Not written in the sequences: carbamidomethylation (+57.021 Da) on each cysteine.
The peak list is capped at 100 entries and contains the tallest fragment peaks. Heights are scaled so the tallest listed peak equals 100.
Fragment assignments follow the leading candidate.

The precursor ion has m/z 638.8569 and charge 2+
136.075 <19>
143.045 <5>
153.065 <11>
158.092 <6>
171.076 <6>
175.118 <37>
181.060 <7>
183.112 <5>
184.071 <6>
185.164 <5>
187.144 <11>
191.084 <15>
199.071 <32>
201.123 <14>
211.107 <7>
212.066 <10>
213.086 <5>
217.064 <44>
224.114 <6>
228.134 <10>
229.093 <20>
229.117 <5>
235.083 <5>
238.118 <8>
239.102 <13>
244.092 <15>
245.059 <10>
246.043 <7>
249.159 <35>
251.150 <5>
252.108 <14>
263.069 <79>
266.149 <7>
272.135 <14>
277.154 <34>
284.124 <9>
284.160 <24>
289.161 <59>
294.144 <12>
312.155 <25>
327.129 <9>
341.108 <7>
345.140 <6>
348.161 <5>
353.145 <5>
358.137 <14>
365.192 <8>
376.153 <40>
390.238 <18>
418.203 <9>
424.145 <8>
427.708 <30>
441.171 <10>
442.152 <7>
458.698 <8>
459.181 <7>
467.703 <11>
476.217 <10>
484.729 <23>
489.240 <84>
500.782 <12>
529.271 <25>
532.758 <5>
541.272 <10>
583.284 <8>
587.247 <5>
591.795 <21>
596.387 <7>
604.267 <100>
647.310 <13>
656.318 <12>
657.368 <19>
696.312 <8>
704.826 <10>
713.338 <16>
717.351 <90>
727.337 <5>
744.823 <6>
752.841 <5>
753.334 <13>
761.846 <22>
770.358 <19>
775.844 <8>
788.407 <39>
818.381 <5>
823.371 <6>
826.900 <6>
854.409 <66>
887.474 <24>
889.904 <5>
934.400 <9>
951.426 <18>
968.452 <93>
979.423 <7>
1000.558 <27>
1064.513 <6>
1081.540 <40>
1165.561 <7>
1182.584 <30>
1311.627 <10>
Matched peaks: y1 +R (175.118); y5 (529.271); y6 +K (657.368); y7 +M (788.407); y8 +V (887.474); y9 +L (1000.558); y9 2+ (500.782); b2 +YI (277.154); b3 +L (390.238); y1-NH3 (158.092); a2 (249.159); immonium Y (136.075)
Leading candidate: YILVMKGAPER
Probability correct: 90%
Runners-up: YLLVMKGAPER (5%)
I/L variants: identical fragment masses.
Modified residues: none
Share of listed intensity explained: 16%

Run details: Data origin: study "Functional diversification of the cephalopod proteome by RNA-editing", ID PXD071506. The study covers Homo sapiens and Doryteuthis pealeii. Cleaved with trypsin. Instrument = Orbitrap Exploris 480; fragmentation = HCD.